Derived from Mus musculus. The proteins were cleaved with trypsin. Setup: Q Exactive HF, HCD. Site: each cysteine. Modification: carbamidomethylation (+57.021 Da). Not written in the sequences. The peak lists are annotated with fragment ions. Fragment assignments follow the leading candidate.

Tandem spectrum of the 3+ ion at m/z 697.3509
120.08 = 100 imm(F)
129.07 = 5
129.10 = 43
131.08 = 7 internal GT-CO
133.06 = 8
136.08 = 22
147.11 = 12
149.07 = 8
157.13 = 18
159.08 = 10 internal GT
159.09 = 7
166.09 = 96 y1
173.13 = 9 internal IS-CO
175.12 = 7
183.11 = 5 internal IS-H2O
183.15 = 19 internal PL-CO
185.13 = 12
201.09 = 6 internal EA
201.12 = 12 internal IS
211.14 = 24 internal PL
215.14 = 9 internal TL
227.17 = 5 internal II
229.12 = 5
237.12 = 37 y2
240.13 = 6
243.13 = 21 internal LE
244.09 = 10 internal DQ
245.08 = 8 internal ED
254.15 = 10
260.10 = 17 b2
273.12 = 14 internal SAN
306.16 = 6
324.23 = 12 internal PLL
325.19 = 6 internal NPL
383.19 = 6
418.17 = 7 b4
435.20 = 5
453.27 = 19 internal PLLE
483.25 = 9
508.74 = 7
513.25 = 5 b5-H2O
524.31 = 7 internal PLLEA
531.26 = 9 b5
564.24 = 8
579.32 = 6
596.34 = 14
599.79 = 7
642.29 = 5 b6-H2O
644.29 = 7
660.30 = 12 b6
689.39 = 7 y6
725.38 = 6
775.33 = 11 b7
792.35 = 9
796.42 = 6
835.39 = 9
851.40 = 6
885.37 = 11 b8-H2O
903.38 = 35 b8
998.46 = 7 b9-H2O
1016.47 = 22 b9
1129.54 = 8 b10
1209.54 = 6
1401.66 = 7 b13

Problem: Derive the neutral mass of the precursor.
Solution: From (m/z − 1.00728) × 3 we get 2089.031 Da.

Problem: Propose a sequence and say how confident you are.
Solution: MQGTLEDQIISANPLLEAF (prob. 0.99)